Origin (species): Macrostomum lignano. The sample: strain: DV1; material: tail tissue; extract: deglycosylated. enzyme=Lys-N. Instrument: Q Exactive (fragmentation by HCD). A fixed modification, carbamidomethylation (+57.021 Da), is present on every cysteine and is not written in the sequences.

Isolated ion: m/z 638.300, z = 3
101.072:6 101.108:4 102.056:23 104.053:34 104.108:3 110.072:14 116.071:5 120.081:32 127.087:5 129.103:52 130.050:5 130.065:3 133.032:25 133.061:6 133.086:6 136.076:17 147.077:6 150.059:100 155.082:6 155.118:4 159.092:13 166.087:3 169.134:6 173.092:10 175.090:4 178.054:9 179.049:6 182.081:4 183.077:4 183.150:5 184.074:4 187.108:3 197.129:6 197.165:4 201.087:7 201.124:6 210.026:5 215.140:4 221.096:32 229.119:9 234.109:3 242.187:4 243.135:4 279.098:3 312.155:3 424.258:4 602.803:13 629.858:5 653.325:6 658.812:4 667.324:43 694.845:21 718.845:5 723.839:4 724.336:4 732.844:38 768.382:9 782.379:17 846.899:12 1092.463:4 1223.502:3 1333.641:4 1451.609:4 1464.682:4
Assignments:
  150.059 y1
  667.324 b11^2
  732.844 b12^2
  104.053 M immonium
  221.096 y2
  102.056 E immonium
  136.076 Y immonium
  782.379 b13^2
  602.803 b10^2
  846.899 b14^2
  173.092 AE-CO internal
  229.119 VE internal
  201.087 AE internal
  201.124 VE-CO internal
  101.072 Q immonium
  1333.641 b11
  424.258 b4-H2O
  242.187 b2
  724.336 b12-NH3^2
  1464.682 b12
  723.839 b12-H2O^2
  183.077 AE-H2O internal
  658.812 b11-NH3^2
  101.108 a1
  279.098 YD internal
Call: KLAEQAERYDEMVEAM, probability 0.90
Modified residues: none
Chemical formula: C80H129N21O29S2
Intensity explained: 56%
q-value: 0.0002